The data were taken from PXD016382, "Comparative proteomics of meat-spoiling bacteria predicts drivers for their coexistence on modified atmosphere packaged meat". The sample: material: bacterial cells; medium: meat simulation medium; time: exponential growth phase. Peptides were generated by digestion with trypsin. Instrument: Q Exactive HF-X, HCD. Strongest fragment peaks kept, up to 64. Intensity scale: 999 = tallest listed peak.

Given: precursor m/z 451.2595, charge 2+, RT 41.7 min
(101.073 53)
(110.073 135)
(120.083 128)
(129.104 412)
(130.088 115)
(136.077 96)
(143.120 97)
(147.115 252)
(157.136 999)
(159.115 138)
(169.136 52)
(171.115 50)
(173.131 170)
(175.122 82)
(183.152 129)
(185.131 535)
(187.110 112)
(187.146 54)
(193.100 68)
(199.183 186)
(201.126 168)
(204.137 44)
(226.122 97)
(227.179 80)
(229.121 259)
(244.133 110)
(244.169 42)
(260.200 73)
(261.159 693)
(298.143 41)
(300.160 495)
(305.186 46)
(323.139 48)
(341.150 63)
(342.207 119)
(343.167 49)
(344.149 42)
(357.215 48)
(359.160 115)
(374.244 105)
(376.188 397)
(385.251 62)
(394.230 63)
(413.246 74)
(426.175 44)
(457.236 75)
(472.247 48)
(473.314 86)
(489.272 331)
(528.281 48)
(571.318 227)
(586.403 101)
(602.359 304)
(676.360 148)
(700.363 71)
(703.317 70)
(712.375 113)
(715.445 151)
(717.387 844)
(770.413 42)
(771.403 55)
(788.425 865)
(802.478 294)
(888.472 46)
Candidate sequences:
1) IADLLDNK | 99%
Mods: none; Elemental formula: C39H68N10O14; Precursor mass error: +14.2 ppm; Share of listed intensity explained: 70%; Bonds covered: 7 of 7; Precursor neutral mass: 900.504 Da; Order taken from the database: none
Assigned peaks: 129.10 [y1-H2O]; 130.09 [y1-NH3]; 147.12 [y1]; 157.14 [a2]; 185.13 [b2]; 199.18 [int. LL-CO]; 201.13 [int. DL-CO]; 227.18 [int. LL]; 229.12 [int. DL]; 244.13 [y2-NH3]; 261.16 [y2]; 300.16 [b3]; 342.21 [int. DLL]; 343.17 [int. LDN]; 359.16 [y3-NH3]; 376.19 [y3]; 385.25 [a4]; 413.25 [b4]; 457.24 [int. DLLD]; 472.25 [y4-NH3]; 489.27 [y4]; 602.36 [y5]; 700.36 [y6-NH3]; 717.39 [y6]; 770.41 [y7-H2O]; 771.40 [y7-NH3]; 788.43 [y7]